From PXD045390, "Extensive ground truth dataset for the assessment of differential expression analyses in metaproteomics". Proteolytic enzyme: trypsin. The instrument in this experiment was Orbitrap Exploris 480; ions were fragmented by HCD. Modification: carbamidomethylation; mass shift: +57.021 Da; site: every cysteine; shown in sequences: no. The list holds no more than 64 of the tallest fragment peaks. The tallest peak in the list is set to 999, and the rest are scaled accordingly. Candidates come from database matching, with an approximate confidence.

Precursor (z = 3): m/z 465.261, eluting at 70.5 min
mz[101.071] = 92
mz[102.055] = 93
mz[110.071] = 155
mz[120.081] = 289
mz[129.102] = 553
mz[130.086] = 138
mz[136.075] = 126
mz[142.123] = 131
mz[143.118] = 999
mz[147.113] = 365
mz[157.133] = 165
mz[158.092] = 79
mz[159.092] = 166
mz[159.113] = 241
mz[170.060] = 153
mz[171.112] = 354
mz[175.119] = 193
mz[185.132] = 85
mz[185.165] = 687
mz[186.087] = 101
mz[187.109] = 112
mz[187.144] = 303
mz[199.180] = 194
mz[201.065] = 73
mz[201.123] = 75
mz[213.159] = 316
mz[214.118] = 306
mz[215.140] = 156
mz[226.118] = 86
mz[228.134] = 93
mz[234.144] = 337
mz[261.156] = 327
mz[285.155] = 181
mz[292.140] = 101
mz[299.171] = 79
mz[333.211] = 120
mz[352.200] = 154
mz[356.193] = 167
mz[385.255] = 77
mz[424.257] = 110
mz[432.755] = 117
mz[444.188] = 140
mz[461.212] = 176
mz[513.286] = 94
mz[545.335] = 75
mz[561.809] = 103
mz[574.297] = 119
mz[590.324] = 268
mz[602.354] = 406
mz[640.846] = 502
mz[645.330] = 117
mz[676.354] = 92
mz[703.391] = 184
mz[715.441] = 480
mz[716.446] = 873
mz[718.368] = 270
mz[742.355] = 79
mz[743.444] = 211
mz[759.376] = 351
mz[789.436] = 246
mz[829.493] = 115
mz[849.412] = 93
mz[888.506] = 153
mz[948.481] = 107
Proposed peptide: LTGPHVLDEVVSK
Assignment confidence: very high, 99%
Chemical formula: C62H104N16O20 | Calculated mass: 1392.7613 Da | Explained intensity: 27% | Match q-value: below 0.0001 | Protein: Uncharacterized protein (pRL100020, Q1M8A6) | Order not fixed by the main ion series: D8-V10
Peaks accounted for:
mz[101.071] = 92 <?>
mz[102.055] = 93 <imm E>
mz[110.071] = 155 <imm H>
mz[120.081] = 289 <?>
mz[129.102] = 553 <y1-H2O+>
mz[130.086] = 138 <y1-NH3+>
mz[136.075] = 126 <?>
mz[142.123] = 131 <?>
mz[143.118] = 999 <?>
mz[147.113] = 365 <y1+>
mz[157.133] = 165 <?>
mz[158.092] = 79 <?>
mz[159.092] = 166 <?>
mz[159.113] = 241 <?>
mz[170.060] = 153 <?>
mz[171.112] = 354 <?>
mz[175.119] = 193 <?>
mz[185.132] = 85 <?>
mz[185.165] = 687 <?>
mz[186.087] = 101 <?>
mz[187.109] = 112 <?>
mz[187.144] = 303 <a2+>
mz[199.180] = 194 <?>
mz[201.065] = 73 <?>
mz[201.123] = 75 <?>
mz[213.159] = 316 <?>
mz[214.118] = 306 <?>
mz[215.140] = 156 <b2+>
mz[226.118] = 86 <?>
mz[228.134] = 93 <?>
mz[234.144] = 337 <y2+>
mz[261.156] = 327 <?>
mz[285.155] = 181 <?>
mz[292.140] = 101 <int(GPH)>
mz[299.171] = 79 <?>
mz[333.211] = 120 <y3+>
mz[352.200] = 154 <?>
mz[356.193] = 167 <?>
mz[385.255] = 77 <?>
mz[424.257] = 110 <?>
mz[432.755] = 117 <?>
mz[444.188] = 140 <?>
mz[461.212] = 176 <?>
mz[513.286] = 94 <y9++>
mz[545.335] = 75 <?>
mz[561.809] = 103 <y10++>
mz[574.297] = 119 <?>
mz[590.324] = 268 <y11++>
mz[602.354] = 406 <?>
mz[640.846] = 502 <y12++>
mz[645.330] = 117 <?>
mz[676.354] = 92 <y6+>
mz[703.391] = 184 <?>
mz[715.441] = 480 <?>
mz[716.446] = 873 <?>
mz[718.368] = 270 <?>
mz[742.355] = 79 <?>
mz[743.444] = 211 <?>
mz[759.376] = 351 <?>
mz[789.436] = 246 <y7+>
mz[829.493] = 115 <?>
mz[849.412] = 93 <?>
mz[888.506] = 153 <y8+>
mz[948.481] = 107 <?>